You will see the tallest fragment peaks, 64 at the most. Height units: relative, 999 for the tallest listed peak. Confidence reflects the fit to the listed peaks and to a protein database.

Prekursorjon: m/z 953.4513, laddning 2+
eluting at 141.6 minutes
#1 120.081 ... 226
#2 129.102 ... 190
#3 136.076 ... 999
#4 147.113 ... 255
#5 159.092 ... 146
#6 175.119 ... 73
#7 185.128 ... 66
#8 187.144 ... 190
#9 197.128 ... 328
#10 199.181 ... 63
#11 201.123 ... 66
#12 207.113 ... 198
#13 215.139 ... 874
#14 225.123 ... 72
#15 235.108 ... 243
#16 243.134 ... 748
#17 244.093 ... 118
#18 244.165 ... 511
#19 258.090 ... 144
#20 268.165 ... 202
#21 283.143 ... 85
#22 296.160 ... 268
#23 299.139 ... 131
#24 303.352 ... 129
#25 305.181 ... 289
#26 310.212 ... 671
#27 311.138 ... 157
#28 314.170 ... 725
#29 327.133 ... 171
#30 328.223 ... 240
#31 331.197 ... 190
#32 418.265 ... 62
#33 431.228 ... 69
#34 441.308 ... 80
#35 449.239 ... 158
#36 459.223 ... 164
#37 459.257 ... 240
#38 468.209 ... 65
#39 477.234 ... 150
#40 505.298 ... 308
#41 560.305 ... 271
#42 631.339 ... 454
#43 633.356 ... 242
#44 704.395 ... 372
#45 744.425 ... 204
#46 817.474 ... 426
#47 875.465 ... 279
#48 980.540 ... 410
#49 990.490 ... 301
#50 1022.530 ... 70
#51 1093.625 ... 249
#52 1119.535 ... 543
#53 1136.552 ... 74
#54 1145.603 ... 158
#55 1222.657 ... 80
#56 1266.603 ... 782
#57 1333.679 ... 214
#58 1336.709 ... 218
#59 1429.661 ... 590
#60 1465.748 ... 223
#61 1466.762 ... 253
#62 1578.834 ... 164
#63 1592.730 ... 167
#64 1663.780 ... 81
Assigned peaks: 147.11 y1 +K | 244.17 y2 +P | 331.20 y3 +S | 459.26 y5 +GA | 560.31 y6 +T | 631.34 y7 +A | 744.43 y8 +L | 875.47 y9 +M | 990.49 y10 +D | 1119.54 y11 +E | 1266.60 y12 +F | 1429.66 y13 +Y | 1592.73 y14 +Y | 1663.78 y15 +A | 243.13 b2 +EL | 314.17 b3 +A | 477.23 b4 +Y | 129.10 y1-H2O | 225.12 b2-H2O | 296.16 b3-H2O | 459.22 b4-H2O | 215.14 a2 | 449.24 a4 | 185.13 LA internal | 207.11 AY-CO internal | 235.11 AY internal | 283.14 YF-CO internal | 299.14 YY-CO internal | 311.14 YF internal | 327.13 YY internal | 120.08 imm(F) | 136.08 imm(Y)
Best candidate: ELAYYFEDMLATGASPK (99%)
Modifications: none | Chemical formula: C87H128N18O28S | Monoisotopic mass: 1904.8866 Da | Neutral mass: 1904.888 Da | Order taken from the database: E1-L2, G13-A14

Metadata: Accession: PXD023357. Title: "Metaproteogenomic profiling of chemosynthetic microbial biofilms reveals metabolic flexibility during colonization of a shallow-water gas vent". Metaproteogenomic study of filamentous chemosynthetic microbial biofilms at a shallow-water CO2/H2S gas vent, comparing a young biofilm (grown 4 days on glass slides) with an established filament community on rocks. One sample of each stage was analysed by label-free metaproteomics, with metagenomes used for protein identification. Conditions of this sample: organism: microbial mat metagenome (Epsilon- and Gammaproteobacteria); material: filamentous microbial biofilm; setting: shallow-water marine gas vent, about 3 m depth; extract: total protein, Laemmli buffer and urea, in-gel trypsin digest; method: label-free nanoLC-MS/MS, C18, Q Exactive HF, data-dependent acquisition. enzyme=trypsin.